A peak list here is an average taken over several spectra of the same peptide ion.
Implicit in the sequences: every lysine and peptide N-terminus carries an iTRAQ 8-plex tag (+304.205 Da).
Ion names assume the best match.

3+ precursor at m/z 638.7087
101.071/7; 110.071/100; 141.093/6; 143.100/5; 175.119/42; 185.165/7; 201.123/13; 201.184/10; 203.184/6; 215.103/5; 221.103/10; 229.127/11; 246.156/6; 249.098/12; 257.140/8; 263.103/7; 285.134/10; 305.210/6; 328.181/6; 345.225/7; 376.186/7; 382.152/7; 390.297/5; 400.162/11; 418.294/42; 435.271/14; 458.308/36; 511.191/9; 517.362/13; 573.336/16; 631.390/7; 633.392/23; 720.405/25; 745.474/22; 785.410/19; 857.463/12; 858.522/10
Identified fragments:
m/z 101.071: imm(Q)
m/z 110.071: imm(H)
m/z 175.119: y1
m/z 215.103: int(VD)
m/z 229.127: y2-NH3
m/z 246.156: y2
m/z 257.140: int(HF-CO)
m/z 263.103: int(FD)
m/z 285.134: int(HF)
m/z 305.210: intact tag
m/z 328.181: int(VDI)
m/z 345.225: y3
m/z 376.186: int(FDI)
m/z 390.297: a1
m/z 400.162: int(HFD)
m/z 418.294: b1
m/z 458.308: y4
m/z 517.362: b2
m/z 573.336: y5
m/z 720.405: y6
m/z 745.474: b4
m/z 857.463: y7
Ranking:
1. LVDILAQHFDIVAR, near certain
Modifications: only the fixed ones
Explained intensity: 72%
Protein: Adenylosuccinate synthetase, chloroplastic (PURA, Q96529)
Residues: 84-97
Protein's organism: Arabidopsis thaliana

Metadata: The sample was obtained from Arabidopsis thaliana. MS2 fragmentation method: HCD.